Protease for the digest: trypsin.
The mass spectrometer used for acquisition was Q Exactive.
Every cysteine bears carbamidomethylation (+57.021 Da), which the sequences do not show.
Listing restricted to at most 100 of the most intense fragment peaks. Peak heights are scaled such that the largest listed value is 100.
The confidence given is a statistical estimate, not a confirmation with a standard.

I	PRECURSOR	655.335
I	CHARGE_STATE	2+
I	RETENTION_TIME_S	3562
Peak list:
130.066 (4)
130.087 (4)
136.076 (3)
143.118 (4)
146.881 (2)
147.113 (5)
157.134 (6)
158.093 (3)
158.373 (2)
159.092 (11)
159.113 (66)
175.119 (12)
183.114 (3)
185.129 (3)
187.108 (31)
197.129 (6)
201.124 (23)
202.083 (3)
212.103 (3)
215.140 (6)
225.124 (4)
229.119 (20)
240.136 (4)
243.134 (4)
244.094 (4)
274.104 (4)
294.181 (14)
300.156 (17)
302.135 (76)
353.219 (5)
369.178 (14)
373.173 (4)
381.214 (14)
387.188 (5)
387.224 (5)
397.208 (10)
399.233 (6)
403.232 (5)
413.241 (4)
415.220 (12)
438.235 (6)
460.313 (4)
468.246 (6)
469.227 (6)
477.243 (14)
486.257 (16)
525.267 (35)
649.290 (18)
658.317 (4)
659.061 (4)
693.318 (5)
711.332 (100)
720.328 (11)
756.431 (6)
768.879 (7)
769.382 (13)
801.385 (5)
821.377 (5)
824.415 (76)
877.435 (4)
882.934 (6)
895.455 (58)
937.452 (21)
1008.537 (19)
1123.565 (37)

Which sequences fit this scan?
SVDLALGESGSFK
Probability correct: 99%

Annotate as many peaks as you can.
130.087  y1-17
147.113  y1
157.134  int(LA-28)
159.113  a2
185.129  int(LA)
187.108  b2
201.124  int(DL-28)
229.119  int(DL)
274.104  int(GES)
294.181  y2
300.156  int(DLA)
302.135  b3
381.214  y3
387.188  int(LGES)
387.224  a4
397.208  b4-18
413.241  int(DLAL)
415.220  b4
438.235  y4
468.246  b5-18
486.257  b5
525.267  y5
693.318  y7-18
711.332  y7
824.415  y8
877.435  y9-18
895.455  y9
1008.537  y10
1123.565  y11

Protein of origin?
Titin (Ttn, A2ASS6), residues 8108 to 8120.

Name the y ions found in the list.
y1, y2, y3, y4, y5, y7, y8, y9, y10 and y11.